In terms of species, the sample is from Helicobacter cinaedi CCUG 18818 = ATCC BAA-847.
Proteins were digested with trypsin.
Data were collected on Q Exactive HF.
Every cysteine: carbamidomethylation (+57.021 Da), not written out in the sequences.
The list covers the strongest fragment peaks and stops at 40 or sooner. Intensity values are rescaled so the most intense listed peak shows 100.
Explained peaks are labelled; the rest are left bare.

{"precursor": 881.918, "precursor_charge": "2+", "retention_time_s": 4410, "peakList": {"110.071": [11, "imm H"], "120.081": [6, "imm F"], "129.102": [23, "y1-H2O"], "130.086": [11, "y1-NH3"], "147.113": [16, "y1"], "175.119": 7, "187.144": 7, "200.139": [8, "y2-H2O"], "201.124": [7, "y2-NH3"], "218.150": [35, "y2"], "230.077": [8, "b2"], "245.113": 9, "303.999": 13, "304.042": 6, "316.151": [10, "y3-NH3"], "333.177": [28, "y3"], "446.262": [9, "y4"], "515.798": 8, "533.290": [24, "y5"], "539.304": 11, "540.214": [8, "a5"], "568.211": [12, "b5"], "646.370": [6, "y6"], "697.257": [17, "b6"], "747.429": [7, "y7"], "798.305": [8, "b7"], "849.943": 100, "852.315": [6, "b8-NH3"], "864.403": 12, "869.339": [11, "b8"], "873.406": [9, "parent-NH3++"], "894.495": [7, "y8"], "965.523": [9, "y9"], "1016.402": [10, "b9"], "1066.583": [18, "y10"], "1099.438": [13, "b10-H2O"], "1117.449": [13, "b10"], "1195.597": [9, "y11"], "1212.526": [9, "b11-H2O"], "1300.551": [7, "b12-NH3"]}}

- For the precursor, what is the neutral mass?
  (m/z − 1.00728) × 2 = 1761.821 Da.

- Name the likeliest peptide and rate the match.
  NDSNHETAFTISIDAK [high]